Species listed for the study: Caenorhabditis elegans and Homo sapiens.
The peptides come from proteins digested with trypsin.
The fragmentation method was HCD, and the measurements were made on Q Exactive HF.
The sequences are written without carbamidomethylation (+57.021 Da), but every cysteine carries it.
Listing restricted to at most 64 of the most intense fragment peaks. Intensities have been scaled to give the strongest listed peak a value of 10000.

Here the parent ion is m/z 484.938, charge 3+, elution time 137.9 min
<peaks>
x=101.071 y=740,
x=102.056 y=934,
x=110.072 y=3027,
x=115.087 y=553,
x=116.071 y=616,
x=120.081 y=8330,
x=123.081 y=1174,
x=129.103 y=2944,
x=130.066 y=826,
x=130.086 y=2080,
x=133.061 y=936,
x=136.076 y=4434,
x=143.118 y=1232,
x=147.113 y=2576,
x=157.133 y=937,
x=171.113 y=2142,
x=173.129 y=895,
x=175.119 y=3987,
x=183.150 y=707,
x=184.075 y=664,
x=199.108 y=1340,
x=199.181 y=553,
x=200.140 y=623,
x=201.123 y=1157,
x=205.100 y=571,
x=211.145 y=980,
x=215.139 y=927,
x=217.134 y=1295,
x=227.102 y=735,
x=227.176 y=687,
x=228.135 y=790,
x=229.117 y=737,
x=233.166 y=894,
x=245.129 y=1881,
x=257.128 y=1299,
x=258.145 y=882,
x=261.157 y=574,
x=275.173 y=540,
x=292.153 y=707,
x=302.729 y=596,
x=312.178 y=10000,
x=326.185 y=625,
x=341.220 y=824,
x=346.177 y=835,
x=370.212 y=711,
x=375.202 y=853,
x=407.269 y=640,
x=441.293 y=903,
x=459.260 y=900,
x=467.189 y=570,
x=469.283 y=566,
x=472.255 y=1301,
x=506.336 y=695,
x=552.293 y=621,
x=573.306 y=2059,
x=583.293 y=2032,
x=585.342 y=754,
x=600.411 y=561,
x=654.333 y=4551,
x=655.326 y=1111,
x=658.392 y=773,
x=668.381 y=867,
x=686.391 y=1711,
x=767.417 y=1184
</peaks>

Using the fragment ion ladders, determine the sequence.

The precursor m/z of 484.938 at charge 3+ translates to a neutral mass of 1451.792 Da.

In the y series, reading runs from the C-terminus and begins at water plus a proton (19.018):
y1 175.119: +156.101 = R
y2 312.178: +137.059 = H
y? 583.293: +271.115 = a mass that would fit D + R
y? 654.333: +71.040 = A
y? 767.417: +113.084 = L/I
From the end of the y ladder to the whole peptide (MH+): 685.38 = residues not identified by this step

Take a proton (1.007) as the start and read the b series from the N-terminus:
b2 199.108: +198.101 = a mass that would fit P + T
b3 346.177: +147.069 = F
b4 459.260: +113.083 = L/I
b5 573.306: +114.046 = N
b6 686.391: +113.085 = L/I

Together the steps give (198.101 Da)FLNLLA(271.115 Da)HR, with each open stretch written as its mass. L is written for L/I.

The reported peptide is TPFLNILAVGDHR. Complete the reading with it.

- TP: calculated 198.100, observed 198.101
- VGD: calculated 271.117, observed 271.115
Total: 1451.788 Da calculated, 1451.792 Da from the precursor.

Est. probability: 0.99
Explained peaks: 312.18 y2 | 120.08 F immonium | 654.33 y6 | 175.12 y1 | 110.07 H immonium | 171.11 a2 | 573.31 b5 | 583.29 y5 | 245.13 PF internal | 686.39 b6 | 199.11 b2 | 472.26 PFLN internal | 217.13 PF-CO internal | 767.42 y7 | 459.26 b4 | 668.38 b6-H2O | 375.20 FLN internal | 346.18 b3 | 341.22 LNI internal | 228.14 LN internal | 658.39 a6 | 585.34 PFLNI internal | 292.15 y5²⁺ | 227.18 IL internal | 200.14 LN-CO internal | 205.10 y3-H2O²⁺ | 199.18 IL-CO internal